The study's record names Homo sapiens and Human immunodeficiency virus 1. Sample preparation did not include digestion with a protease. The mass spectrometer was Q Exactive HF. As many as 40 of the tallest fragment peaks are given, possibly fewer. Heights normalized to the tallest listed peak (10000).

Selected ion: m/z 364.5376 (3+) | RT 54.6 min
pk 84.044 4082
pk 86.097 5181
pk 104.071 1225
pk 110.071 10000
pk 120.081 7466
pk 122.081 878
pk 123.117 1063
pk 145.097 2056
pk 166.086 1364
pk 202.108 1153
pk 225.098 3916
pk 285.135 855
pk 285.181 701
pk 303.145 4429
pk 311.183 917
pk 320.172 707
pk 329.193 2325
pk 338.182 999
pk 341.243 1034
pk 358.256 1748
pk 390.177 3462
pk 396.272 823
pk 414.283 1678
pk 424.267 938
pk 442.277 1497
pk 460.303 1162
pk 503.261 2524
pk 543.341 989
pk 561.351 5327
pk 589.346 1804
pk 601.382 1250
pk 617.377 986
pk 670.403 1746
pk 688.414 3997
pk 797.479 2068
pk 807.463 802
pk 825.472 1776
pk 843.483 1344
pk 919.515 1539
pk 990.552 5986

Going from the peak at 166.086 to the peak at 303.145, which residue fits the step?
The peaks are 137.059 apart, matching histidine (H) with residue mass 137.059.

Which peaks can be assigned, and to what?
ion	m/z
y1 +F	166.086
y2 +H	303.145
y3 +S	390.177
y4 +L	503.261
y7 +RLF	919.515
y8 +A	990.552
b3 +TAR	329.193
b4 +L	442.277
b5 +F	589.346
y2-18	285.135
b3-18	311.183
b4-18	424.267
a2	145.097
a4	414.283
a5	561.351
int. SH	225.098
int. LSH-18	320.172
int. LSH	338.182
L/I immonium	86.097
H immonium	110.071
F immonium	120.081

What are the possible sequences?
TARLFLSHF (near certain, 99%)